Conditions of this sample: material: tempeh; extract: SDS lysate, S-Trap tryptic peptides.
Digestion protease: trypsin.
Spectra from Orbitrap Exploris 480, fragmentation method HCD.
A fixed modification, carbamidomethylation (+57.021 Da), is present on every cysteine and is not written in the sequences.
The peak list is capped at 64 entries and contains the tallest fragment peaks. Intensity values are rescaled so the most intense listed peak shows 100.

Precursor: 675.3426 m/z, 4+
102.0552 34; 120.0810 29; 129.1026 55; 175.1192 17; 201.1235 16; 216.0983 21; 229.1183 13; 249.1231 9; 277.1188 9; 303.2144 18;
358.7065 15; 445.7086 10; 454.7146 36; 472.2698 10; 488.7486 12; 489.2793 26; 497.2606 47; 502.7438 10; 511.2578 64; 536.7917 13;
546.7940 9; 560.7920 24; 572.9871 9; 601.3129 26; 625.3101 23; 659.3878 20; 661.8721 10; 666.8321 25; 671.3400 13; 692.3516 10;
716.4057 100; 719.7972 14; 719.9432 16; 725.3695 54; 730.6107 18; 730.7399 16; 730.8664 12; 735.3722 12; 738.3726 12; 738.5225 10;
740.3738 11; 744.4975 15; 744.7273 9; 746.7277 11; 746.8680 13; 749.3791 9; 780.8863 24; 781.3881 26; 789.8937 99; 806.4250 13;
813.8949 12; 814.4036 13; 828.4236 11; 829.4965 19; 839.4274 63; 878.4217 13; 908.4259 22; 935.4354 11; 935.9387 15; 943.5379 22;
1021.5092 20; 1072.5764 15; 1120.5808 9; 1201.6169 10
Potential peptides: {"TNKPHESNIVETFEENLGGIGEKR": "99%"}
Mass error: +2.0 ppm
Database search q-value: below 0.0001
Measured neutral mass: 2697.341 Da
Order taken from the database: T1-N2, K3-N8, T12-F13, G19-I20, G21-E22
Fragment assignments: y1 175.1192, y2 303.2144, y4 489.2793, y6 659.3878, y7 716.4057, y7 2+ 358.7065, y8 829.4965, y9 943.5379, y9 2+ 472.2698, y10 1072.5764, y10 2+ 536.7917, y11 1201.6169, y11 2+ 601.3129, y13 2+ 725.3695, y14 2+ 789.8937, y15 2+ 839.4274, y22 3+ 828.4236, b2 216.0983, b8 908.4259, b8 2+ 454.7146, b9 1021.5092, b9 2+ 511.2578, b10 1120.5808, b10 2+ 560.7920, b11 2+ 625.3101, b13 2+ 749.3791, b14 2+ 813.8949, b15 2+ 878.4217, b16 2+ 935.4354, y14-H2O 2+ 780.8863, b8-H2O 2+ 445.7086, b9-NH3 2+ 502.7438, b12-H2O 2+ 666.8321, b13-H2O 2+ 740.3738, internal VE-CO 201.1235, internal VE 229.1183, internal TF 249.1231, internal FE 277.1188, imm E 102.0552, imm F 120.0810, y14-H2O 2+ iso1 781.3881, b14 2+ iso1 814.4036, b16 2+ iso1 935.9387